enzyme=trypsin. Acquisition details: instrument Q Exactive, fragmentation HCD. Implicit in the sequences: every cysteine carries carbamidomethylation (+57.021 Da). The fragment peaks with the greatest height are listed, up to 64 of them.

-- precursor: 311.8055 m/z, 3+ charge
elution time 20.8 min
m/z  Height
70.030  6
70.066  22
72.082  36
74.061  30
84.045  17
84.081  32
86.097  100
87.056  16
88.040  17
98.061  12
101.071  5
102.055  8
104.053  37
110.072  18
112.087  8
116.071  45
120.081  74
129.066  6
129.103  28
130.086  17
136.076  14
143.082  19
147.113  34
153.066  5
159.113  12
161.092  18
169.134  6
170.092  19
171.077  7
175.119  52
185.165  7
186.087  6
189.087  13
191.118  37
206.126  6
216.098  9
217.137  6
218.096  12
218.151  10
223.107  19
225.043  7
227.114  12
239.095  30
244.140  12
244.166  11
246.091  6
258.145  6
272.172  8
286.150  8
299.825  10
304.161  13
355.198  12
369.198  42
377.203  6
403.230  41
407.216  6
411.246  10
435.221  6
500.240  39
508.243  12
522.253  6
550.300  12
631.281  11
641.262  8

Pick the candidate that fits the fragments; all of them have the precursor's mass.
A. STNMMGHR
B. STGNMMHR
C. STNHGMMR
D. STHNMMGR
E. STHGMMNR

STNMMGHR, option A. How many b and y ions does each candidate match? 5 for A, 2 for B, 3 for C, 2 for D and 2 for E.

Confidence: near certain, 99%
Peaks accounted for: immonium T = 74.06, immonium N = 87.06, immonium M = 104.05, immonium H = 110.07, immonium R-NH3 = 112.09, a2 = 161.09, b2-H2O = 171.08, y1 = 175.12, b2 = 189.09, y3 = 369.20, y4 = 500.24, y5 = 631.28